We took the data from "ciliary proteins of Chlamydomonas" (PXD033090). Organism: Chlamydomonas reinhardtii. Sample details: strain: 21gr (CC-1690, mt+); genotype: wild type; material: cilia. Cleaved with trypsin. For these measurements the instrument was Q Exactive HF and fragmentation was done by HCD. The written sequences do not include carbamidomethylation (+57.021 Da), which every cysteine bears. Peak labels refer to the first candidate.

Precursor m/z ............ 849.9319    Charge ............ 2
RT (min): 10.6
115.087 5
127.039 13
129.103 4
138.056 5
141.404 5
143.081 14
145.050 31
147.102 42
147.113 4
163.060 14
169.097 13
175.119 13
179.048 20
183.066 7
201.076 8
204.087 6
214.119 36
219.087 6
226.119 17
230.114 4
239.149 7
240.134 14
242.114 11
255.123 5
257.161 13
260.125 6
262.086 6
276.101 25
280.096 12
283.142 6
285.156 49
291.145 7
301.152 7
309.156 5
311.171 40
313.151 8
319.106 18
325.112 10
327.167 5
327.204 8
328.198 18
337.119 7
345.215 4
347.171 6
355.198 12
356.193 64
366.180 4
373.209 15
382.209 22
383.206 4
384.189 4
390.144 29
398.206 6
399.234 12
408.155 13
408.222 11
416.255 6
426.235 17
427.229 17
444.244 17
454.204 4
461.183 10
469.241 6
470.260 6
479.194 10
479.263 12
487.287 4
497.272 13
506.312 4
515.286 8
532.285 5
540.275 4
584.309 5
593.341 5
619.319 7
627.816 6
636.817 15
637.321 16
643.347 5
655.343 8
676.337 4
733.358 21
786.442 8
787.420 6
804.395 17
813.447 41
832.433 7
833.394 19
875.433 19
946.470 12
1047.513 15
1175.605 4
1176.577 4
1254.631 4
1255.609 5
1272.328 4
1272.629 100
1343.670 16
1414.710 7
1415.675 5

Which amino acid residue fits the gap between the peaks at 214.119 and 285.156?
Observed difference: 71.037. Matching residue: alanine (A). Residue mass: 71.037.

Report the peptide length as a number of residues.
Length: 20 residues.

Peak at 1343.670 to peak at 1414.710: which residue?
gap=71.040; residue=alanine (A); residue mass=71.037

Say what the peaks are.
- 175.119: y1 +R
- 532.285: y5
- 619.319: y6 +S
- 676.337: y7 +G
- 733.358: y8 +G
- 804.395: y9 +A
- 875.433: y10 +A
- 946.470: y11 +A
- 1047.513: y12 +T
- 1272.629: y14 +PQ
- 636.817: y14++
- 1343.670: y15 +A
- 1414.710: y16 +A
- 143.081: b2 +AA
- 214.119: b3 +A
- 285.156: b4 +A
- 356.193: b5 +A
- 427.229: b6 +A
- 1255.609: y14-NH3
- 627.816: y14-H2O++
- 115.087: a2
- 257.161: a4
- 328.198: a5
- 399.234: a6
- 230.114: internal AGT
- 240.134: internal AAP
- 283.142: internal QTA-H2O
- 301.152: internal QTA
- 309.156: internal PQT-H2O
- 311.171: internal AAAP
- 327.167: internal PQT
- 398.206: internal APQT
- 469.241: internal PQTAA
- 540.275: internal PQTAAA
- 637.321: y14++ 13C

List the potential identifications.
AAAAAAPQTAAAGGSAGTQR
Chance of being right: 0.99

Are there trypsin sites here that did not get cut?
Zero missed sites.

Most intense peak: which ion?
The ion y14 accounts for m/z 1272.629: the last 14 residues (PQTAAAGGSAGTQR), charge 1+.